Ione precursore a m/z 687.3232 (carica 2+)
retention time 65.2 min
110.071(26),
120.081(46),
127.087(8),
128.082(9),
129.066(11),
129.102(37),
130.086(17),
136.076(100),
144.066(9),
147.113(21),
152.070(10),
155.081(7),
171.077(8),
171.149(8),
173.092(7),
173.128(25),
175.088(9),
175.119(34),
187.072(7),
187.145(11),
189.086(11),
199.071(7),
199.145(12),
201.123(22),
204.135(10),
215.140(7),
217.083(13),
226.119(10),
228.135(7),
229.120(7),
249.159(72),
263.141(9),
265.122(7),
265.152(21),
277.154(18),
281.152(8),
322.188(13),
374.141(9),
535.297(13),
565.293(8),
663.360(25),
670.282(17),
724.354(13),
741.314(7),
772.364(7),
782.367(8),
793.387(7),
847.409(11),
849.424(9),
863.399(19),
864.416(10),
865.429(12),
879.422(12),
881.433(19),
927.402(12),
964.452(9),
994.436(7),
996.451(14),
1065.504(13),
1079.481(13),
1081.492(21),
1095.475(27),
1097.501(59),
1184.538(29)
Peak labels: 120.081: imm(F) | 136.076: imm(Y) | 175.119: y1 | 187.145: int(IT-CO) | 189.086: int(TD-CO) | 199.071: int(TD-H2O) | 215.140: int(IT) | 217.083: int(TD) | 249.159: a2 | 277.154: b2 | 322.188: y2 | 535.297: y4 | 663.360: y5 | 881.433: y6 | 996.451: y7 | 1079.481: y8-H2O | 1097.501: y8
Suggested sequence: YITDW[Dioxidation]QNVFR - fairly confident, 90%
PTMs: dioxidation on W5 | Formula: C63H88N16O19 | Bonds covered: 7 of 9 | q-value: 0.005

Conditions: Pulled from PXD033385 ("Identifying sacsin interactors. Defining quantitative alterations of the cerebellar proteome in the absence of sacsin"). Species listed for the study: Homo sapiens and Mus musculus. Digestion: trypsin. How were the ions fragmented? By HCD.